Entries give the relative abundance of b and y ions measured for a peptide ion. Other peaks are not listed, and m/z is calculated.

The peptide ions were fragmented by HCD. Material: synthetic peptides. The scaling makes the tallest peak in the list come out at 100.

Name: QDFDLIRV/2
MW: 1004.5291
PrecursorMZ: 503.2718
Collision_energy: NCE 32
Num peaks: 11
118.086 4 y1
244.093 17 b2
274.187 51 y2
381.729 2 y6++
387.271 63 y3
391.161 3 b3
444.732 61 b7++
500.355 95 y4
615.382 100 y5
762.451 77 y6
877.478 32 y7

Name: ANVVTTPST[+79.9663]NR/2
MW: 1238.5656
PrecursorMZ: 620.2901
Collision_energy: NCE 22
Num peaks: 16
175.119 1 y1
186.087 31 b2
285.156 61 b3
289.162 4 y2
384.224 36 b4
428.682 3 y7++
478.216 6 y8++
485.272 15 b5
527.750 13 y9++
584.772 2 y10++
586.320 9 b6
654.261 59 y5
755.308 40 y6
856.356 100 y7
955.424 51 y8
1054.493 6 y9

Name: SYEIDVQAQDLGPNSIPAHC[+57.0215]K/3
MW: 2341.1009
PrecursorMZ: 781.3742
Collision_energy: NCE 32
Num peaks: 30
147.113 2 y1
251.103 58 b2
306.650 2 y5++
307.143 14 y2
380.145 39 b3
444.202 14 y3
493.229 2 b4
512.256 6 y9++
515.240 4 y4
540.766 2 y10++
597.308 4 y11++
608.256 5 b5
612.292 100 y5
707.325 4 b6
725.376 5 y6
754.370 10 y14++
812.408 6 y7
818.399 2 y15++
867.933 6 y16++
906.420 2 b8
925.447 11 y17++
926.451 9 y8
981.989 7 y18++
1023.504 18 y9
1046.510 9 y19++
1080.526 33 y10
1193.609 9 y11
1308.636 10 y12
1436.695 4 y13
1507.732 5 y14

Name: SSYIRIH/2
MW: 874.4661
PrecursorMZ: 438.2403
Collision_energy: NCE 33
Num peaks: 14
156.077 60 y1
175.071 23 b2
269.161 12 y2
269.677 5 y4++
304.164 3 b5++
338.135 6 b3
351.208 37 y5++
394.724 28 y6++
425.262 49 y3
538.346 99 y4
607.320 33 b5
701.409 100 y5
720.404 4 b6
788.441 28 y6

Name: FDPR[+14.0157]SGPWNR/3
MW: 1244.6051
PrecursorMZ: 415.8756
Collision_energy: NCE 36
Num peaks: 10
175.119 14 y1
263.103 4 b2
286.651 3 y4++
289.162 4 y2
443.736 2 y7++
475.241 6 y3
492.262 100 y8++
572.294 5 y4
629.315 6 y5
716.347 18 y6

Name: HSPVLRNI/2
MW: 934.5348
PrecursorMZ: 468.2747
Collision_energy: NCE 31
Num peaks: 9
132.102 2 y1
225.098 57 b2
356.229 4 y6++
402.246 2 y3
402.727 13 b7++
515.330 3 y4
614.398 4 y5
711.451 100 y6
798.483 36 y7

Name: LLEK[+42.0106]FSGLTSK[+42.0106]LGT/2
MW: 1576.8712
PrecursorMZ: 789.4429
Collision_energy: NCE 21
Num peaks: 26
120.066 7 y1
177.087 19 y2
227.175 19 b2
290.171 46 y3
356.218 20 b3
460.277 22 y4
516.292 3 b9++
526.324 50 b4
547.309 25 y5
644.861 74 b11++
648.356 46 y6
673.392 75 b5
701.403 100 b12++
729.914 48 b13++
760.424 34 b6
761.440 17 y7
817.445 18 b7
818.462 20 y8
905.494 34 y9
930.529 85 b8
1031.577 74 b9
1052.562 14 y10
1118.609 19 b10
1222.668 11 y11
1288.715 96 b11
1401.799 23 b12